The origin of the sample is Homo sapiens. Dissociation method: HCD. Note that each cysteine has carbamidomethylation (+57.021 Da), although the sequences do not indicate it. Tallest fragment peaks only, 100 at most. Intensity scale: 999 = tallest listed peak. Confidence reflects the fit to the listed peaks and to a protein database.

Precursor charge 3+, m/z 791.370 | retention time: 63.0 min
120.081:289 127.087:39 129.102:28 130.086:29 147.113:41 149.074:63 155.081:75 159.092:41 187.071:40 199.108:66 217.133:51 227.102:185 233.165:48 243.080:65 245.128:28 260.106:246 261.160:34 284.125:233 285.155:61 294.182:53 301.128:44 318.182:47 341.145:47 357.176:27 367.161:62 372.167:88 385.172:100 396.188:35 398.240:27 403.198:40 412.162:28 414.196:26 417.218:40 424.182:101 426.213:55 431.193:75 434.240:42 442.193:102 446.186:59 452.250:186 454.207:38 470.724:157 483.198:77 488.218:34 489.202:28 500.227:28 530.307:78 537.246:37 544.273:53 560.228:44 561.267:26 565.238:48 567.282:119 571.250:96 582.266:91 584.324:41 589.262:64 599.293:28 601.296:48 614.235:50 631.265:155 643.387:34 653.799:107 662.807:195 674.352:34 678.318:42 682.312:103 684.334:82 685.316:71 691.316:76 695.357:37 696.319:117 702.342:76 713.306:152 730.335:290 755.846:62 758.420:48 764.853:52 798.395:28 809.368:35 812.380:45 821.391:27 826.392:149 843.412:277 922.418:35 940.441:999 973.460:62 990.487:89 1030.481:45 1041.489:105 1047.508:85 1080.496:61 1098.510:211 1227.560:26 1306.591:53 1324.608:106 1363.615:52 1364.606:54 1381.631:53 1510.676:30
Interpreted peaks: 147.113 -> y1 +K | 294.182 -> y2 +F | 452.250 -> y4 +GT | 567.282 -> y5 +D | 696.319 -> y6 +E | 940.441 -> y8 +PF | 470.724 -> y8++ | 1041.489 -> y9 +T | 1098.510 -> y10 +G | 1227.560 -> y11 +E | 1324.608 -> y12 +P | 662.807 -> y12++ | 1381.631 -> y13 +G | 691.316 -> y13++ | 764.853 -> y14++ +F | 821.391 -> y15++ +I | 260.106 -> b2 +MQ | 446.186 -> b3 +W | 560.228 -> b4 +N | 631.265 -> b5 +A | 730.335 -> b6 +V | 843.412 -> b7 +I | 990.487 -> b8 +F | 1047.508 -> b9 +G | 129.102 -> y1-H2O | 130.086 -> y1-NH3 | 434.240 -> y4-H2O | 1080.496 -> y10-H2O | 1306.591 -> y12-H2O | 653.799 -> y12-H2O++ | 1363.615 -> y13-H2O | 1364.606 -> y13-NH3 | 682.312 -> y13-H2O++ | 1510.676 -> y14-H2O | 755.846 -> y14-H2O++ | 243.080 -> b2-NH3 | 614.235 -> b5-NH3 | 713.306 -> b6-NH3 | 826.392 -> b7-NH3 | 973.460 -> b8-NH3 | 1030.481 -> b9-NH3 | 702.342 -> a6 | 127.087 -> int(GP-CO) | 155.081 -> int(GP) | 187.071 -> int(EG) | 199.108 -> int(TP) | 217.133 -> int(PF-CO) | 227.102 -> int(PE) | 233.165 -> int(IF-CO) | 245.128 -> int(PF) | 261.160 -> int(IF) | 284.125 -> int(GPE) | 285.155 -> int(NAV) | 301.128 -> int(WN) | 318.182 -> int(IFG) | 341.145 -> int(GPEG) | 372.167 -> int(WNA) | 385.172 -> int(PEGT) | 398.240 -> int(NAVI) | 403.198 -> int(GTPF) | 431.193 -> int(FGPE) | 489.202 -> int(PFED) | 500.227 -> int(QWNA) | 120.081 -> F immonium | 159.092 -> W immonium
Peptide: MQWNAVIFGPEGTPFEDGTFK selected as M+1 - very likely, 90%
Chemical formula: C110H155N25O32S
Monoisotopic mass: 2370.0991 Da
Share of listed intensity explained: 79%
Bond coverage: 17 of 20
Protein: Ubiquitin-conjugating enzyme E2 B (UBE2B, P63146)
Residues: 34-54
Neutral mass: 2371.088 Da (M+1 peak)
Residues whose order the peaks leave open: M1-Q2, P14-F15, G18-T19